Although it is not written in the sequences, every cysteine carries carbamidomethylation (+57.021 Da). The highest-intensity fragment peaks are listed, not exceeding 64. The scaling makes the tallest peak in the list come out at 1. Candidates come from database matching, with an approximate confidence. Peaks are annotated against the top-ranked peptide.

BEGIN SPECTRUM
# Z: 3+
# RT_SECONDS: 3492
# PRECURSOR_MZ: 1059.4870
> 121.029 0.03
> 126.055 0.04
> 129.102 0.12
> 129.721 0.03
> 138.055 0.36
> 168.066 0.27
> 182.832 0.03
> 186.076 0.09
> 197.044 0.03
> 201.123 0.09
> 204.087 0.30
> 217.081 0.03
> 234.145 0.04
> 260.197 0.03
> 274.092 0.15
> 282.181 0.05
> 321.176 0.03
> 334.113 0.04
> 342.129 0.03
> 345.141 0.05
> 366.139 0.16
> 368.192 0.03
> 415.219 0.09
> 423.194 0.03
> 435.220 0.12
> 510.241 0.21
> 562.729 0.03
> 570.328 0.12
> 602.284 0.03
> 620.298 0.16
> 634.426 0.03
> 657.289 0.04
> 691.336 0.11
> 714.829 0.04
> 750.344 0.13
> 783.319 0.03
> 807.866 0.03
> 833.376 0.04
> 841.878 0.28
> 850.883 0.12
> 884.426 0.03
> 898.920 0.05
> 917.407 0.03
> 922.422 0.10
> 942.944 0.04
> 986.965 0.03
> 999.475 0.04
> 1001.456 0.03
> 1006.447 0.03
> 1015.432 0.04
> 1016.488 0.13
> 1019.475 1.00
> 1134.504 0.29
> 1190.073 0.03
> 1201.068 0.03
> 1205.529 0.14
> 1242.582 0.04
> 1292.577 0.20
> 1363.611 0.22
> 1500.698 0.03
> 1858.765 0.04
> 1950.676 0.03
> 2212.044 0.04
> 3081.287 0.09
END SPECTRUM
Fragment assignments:
- 129.10: y1-H2O
- 201.12: b2
- 217.08: int DT
- 234.15: y2
- 282.18: b3-H2O
- 321.18: y3
- 342.13: int DPE
- 345.14: int DTQ
- 415.22: b4
- 435.22: y5
- 510.24: y12(2+)
- 602.28: y7-H2O
- 620.30: y7
- 691.34: y8
- 714.83: b13(2+)
- 750.34: b14(2+)
- 841.88: b17-H2O(2+)
- 850.88: b17(2+)
- 898.92: b18-NH3(2+)
- 922.42: y11
- 942.94: b19(2+)
- 1001.46: y12-H2O
- 1016.49: b9
- 1019.48: y12
- 1134.50: y13
- 1205.53: y14
- 1242.58: b11
- 1292.58: y15
- 1363.61: y16
Call: LSVDTQEKDPEDAAGGSIASADPGSSAGQGGSSK [99%]
Modified residues: none
Formula: C127H206N38O57
Theoretical neutral mass: 3175.4389 Da
Error: +0.1 ppm
Share of listed intensity explained: 62%
Bond coverage: 18 of 33
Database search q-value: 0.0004
Protein match: Polymeric immunoglobulin receptor (PIGR, A0A9L0T780)
Protein's organism: Equus caballus
Measured neutral mass: 3175.439 Da

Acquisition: The sample was prepared from Equus caballus. Sample details: material: pregnant mare serum gonadotropin product; product: company D. Digestion was done with trypsin. The experiment used Q Exactive as its mass spectrometer.